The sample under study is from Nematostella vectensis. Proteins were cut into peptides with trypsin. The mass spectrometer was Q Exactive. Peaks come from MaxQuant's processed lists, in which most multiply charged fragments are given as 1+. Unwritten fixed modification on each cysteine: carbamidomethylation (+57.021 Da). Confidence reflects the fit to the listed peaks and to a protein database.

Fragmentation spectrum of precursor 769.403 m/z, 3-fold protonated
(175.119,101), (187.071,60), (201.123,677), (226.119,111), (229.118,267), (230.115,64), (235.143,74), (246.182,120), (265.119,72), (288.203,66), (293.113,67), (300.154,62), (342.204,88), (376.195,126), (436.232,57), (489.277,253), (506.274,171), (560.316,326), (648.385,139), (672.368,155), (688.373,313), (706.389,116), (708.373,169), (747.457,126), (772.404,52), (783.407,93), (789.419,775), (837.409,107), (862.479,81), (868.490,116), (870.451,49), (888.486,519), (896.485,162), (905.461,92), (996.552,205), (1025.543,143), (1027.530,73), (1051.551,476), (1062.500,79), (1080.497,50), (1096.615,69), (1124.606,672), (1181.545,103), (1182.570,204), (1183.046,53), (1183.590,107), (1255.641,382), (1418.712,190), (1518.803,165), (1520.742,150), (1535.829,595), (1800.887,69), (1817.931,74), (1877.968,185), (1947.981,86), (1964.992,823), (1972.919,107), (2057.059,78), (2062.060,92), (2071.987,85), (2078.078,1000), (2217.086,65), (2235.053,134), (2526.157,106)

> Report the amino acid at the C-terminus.
R = arginine.

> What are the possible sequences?
DILSSRPVQQMYVTQAINSR (prob. 0.99)

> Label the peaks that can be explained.
175.119 -> y1, 376.195 -> y3, 489.277 -> y4, 560.316 -> y5, 688.373 -> y6, 789.419 -> y7, 888.486 -> y8, 1051.551 -> y9, 1877.968 -> y16, 1964.992 -> y17, 2078.078 -> y18, 229.118 -> b2, 342.204 -> b3, 672.368 -> b6, 868.490 -> b8, 996.552 -> b9, 1124.606 -> b10, 1255.641 -> b11, 1418.712 -> b12, 1817.931 -> b16, 772.404 -> y7-NH3, 436.232 -> y8-NH3²⁺, 1520.742 -> y13-NH3, 1947.981 -> y17-NH3, 1800.887 -> b16-NH3, 201.123 -> a2, 1096.615 -> a10, 230.115 -> int(TQ)

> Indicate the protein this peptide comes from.
diphosphoinositol-polyphosphate diphosphatase (NEMVEDRAFT_v1g166771, A7S5S1), residues 126 to 145.

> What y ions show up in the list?
y1, y3, y4, y5, y6, y7, y8, y9, y16, y17 and y18.

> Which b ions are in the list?
b2, b3, b6, b8, b9, b10, b11, b12 and b16.